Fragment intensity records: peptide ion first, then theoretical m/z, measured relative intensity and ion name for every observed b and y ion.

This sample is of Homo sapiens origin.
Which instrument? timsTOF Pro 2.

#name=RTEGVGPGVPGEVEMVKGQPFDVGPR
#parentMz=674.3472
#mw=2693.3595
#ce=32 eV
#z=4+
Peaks
377.696 [86] b8 2+
387.199 [57] b3
394.208 [53] y7 2+
428.262 [55] y4
543.289 [35] y5
550.796 [32] y10 2+
600.310 [70] b6
665.850 [40] y12 2+
697.363 [41] b7
730.372 [41] y13 2+
748.364 [41] b15 2+
754.384 [86] b8
787.410 [84] y7
844.427 [47] y15 2+
853.453 [81] b9
872.938 [45] y16 2+
915.468 [28] y8
921.464 [100] y17 2+
972.490 [59] y9
999.509 [8] y19 2+
1007.527 [9] b11
1100.585 [18] y10
1330.694 [17] y12
END

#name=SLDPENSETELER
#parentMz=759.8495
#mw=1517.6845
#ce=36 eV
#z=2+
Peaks
542.246 [100] b5
546.288 [25] y4
647.336 [58] y5
656.289 [51] b6
743.321 [46] b7
776.378 [63] y6
863.411 [11] y7
977.453 [49] y8
1106.496 [34] y9
1203.549 [33] y10
1318.576 [30] y11
END

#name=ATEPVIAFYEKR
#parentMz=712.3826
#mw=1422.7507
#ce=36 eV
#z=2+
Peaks
302.135 [23] b3
303.214 [32] y2
399.187 [16] b4
432.257 [25] y3
498.256 [29] b5
595.320 [29] y4
611.340 [20] b6
682.377 [23] b7
742.388 [52] y5
813.425 [100] y6
829.445 [4] b8
926.509 [58] y7
1025.578 [32] y8
1122.631 [82] y9
1251.673 [15] y10
END

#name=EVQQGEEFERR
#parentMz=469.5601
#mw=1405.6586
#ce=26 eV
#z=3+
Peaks
229.118 [12] b2
331.220 [15] y2
357.177 [14] b3
368.690 [11] y5 2+
433.212 [17] y6 2+
460.263 [2] y3
461.723 [100] y7 2+
525.752 [95] y8 2+
589.781 [74] y9 2+
607.331 [2] y4
616.781 [8] b10 2+
639.315 [13] y10 2+
736.374 [6] y5
865.416 [8] y6
922.438 [6] y7
1050.496 [8] y8
END

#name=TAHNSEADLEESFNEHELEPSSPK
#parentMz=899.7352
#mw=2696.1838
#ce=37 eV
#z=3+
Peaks
310.151 [18] b3
331.198 [38] y3
511.226 [23] b5
512.259 [77] y9 2+
515.282 [38] y5
633.802 [39] y11 2+
640.269 [50] b6
707.336 [45] y12 2+
750.852 [56] y13 2+
757.409 [38] y7
826.333 [30] b8
886.452 [32] y8
936.437 [39] y16 2+
939.417 [32] b9
970.898 [19] b17 2+
1029.469 [55] y18 2+
1068.459 [35] b10
1091.962 [100] b19 2+
1137.506 [17] y20 2+
1194.527 [30] y21 2+
1197.502 [26] b11
1266.596 [50] y11
1500.697 [22] y13
END

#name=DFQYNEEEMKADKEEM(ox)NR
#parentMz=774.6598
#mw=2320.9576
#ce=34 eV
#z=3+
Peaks
263.103 [45] b2
391.161 [84] b3
554.225 [53] b4
565.240 [50] y4
634.292 [28] y10 2+
668.267 [49] b5
694.282 [65] y5
698.813 [53] y11 2+
763.335 [61] y12 2+
797.310 [40] b6
814.849 [50] b13 2+
822.377 [82] y6
827.856 [40] y13 2+
884.877 [83] y14 2+
926.353 [53] b7
937.404 [19] y7
966.409 [100] y15 2+
1008.441 [9] y8
1030.438 [73] y16 2+
END

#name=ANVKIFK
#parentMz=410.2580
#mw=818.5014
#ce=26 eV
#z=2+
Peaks
294.181 [40] y2
407.265 [26] y3
526.335 [24] b5
535.360 [75] y4
634.429 [100] y5
673.403 [12] b6
748.472 [22] y6
END

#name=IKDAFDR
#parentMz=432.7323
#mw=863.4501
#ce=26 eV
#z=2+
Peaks
242.186 [3] b2
290.146 [1] y2
357.213 [4] b3
428.250 [1] b4
437.214 [5] y3
508.251 [23] y4
623.278 [100] y5
690.346 [1] b6
751.373 [35] y6
END

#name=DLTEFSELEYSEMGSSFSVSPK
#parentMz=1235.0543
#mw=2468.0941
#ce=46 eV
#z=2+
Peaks
331.198 [96] y3
517.298 [14] y5
606.277 [90] b5
664.366 [69] y6
693.309 [66] b6
751.398 [77] y7
838.430 [80] y8
895.452 [97] y9
935.436 [31] b8
1064.478 [55] b9
1155.535 [62] y11
1227.542 [100] b10
1242.567 [15] y12
1443.616 [77] b12
1534.673 [56] y14
END

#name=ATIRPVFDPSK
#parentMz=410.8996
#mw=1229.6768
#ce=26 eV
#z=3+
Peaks
234.145 [24] y2
331.198 [81] y3
442.277 [24] b4
446.225 [22] y4
473.261 [46] y8 2+
529.803 [100] y9 2+
539.330 [31] b5
580.327 [34] y10 2+
593.293 [15] y5
638.398 [7] b6
692.361 [6] y6
789.414 [24] y7
900.494 [44] b8
END

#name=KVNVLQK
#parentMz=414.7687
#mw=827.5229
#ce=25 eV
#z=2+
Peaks
228.171 [26] b2
275.171 [38] y2
342.214 [41] b3
388.255 [33] y3
441.282 [53] b4
487.324 [67] y4
554.366 [18] b5
601.367 [100] y5
682.425 [12] b6
700.435 [27] y6
END